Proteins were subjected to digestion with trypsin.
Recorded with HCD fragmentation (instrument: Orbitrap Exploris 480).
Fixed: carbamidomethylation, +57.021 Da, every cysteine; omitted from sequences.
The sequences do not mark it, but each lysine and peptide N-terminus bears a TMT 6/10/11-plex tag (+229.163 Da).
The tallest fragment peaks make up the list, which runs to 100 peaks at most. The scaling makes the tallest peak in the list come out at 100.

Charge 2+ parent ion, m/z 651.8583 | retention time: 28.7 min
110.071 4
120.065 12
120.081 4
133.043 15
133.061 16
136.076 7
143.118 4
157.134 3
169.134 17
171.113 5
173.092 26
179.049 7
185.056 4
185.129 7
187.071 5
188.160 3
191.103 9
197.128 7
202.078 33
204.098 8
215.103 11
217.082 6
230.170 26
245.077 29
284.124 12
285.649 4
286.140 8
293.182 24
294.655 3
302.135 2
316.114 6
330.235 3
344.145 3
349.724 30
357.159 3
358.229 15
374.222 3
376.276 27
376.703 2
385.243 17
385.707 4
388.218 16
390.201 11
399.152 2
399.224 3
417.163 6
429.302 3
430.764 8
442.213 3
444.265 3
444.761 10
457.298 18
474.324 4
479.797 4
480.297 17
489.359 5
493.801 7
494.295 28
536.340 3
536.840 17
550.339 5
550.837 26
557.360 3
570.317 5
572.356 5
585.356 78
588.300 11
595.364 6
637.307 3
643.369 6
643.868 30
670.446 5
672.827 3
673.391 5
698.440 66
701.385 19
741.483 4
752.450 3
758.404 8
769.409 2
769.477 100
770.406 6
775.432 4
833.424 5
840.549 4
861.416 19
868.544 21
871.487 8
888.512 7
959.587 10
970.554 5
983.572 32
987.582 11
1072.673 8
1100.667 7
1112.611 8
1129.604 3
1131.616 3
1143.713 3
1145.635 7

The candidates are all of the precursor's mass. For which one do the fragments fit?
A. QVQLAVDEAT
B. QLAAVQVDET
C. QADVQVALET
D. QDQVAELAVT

Final answer: A, QVQLAVDEAT.

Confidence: 99%
Peak assignments: {"y1": 120.065, "y2": 191.103, "b1": 358.229, "b2": 457.298, "b3": 585.356, "b4": 698.440, "b5": 769.477, "b6": 868.544, "b7": 983.572, "b8": 1112.611, "y2-H2O": 173.092, "y3-H2O": 302.135, "y4-H2O": 417.163, "b5-NH3": 752.450, "a1": 330.235, "a2": 429.302, "a3": 557.360, "a4": 670.446, "a5": 741.483, "a6": 840.549, "int(AVD)": 286.140, "int(DEA)": 316.114, "int(VDE)": 344.145, "int(LAVD)": 399.224, "tag ion": 230.170}